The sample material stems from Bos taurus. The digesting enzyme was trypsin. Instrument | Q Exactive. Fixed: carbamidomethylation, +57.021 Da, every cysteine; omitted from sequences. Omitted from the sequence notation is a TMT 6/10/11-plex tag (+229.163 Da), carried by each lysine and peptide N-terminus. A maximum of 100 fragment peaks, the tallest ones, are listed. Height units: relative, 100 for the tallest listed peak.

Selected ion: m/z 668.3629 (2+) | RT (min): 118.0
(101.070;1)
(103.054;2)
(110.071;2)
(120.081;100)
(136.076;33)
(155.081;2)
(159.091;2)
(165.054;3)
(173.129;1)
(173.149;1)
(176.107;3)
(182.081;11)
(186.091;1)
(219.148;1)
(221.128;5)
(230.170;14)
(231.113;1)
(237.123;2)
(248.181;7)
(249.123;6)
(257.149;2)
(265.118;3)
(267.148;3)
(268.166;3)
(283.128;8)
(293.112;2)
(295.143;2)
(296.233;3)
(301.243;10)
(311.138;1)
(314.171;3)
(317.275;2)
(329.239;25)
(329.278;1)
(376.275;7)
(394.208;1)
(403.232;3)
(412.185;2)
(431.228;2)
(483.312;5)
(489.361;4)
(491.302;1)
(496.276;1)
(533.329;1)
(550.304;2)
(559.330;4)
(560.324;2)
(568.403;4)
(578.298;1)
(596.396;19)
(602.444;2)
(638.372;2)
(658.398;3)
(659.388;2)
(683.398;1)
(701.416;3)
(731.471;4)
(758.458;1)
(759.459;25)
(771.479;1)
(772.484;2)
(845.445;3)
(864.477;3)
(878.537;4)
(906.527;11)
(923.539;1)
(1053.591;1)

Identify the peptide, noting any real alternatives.
VPGLYFFTY (prob. 99%)

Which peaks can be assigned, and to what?
120.081  imm. F
136.076  imm. Y
759.459  b5
329.239  b1
596.396  b4
230.170  intact tag
182.081  y1
906.527  b6
301.243  a1
283.128  y2
249.123  int(FT)
483.312  b3
221.128  int(FT-CO)
568.403  a4
878.537  a6
267.148  int(FF-CO)
265.118  y2-H2O
268.166  int(PGL)
155.081  int(PG)
431.228  int(PGLY)
412.185  y3-H2O
295.143  int(FF)
311.138  int(YF)
1053.591  b7
231.113  int(FT-H2O)
578.298  int(PGLYF)

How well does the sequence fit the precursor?
With a calculated m/z of 668.3630, the error comes to -0.1 ppm.

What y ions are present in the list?
y1 and y2.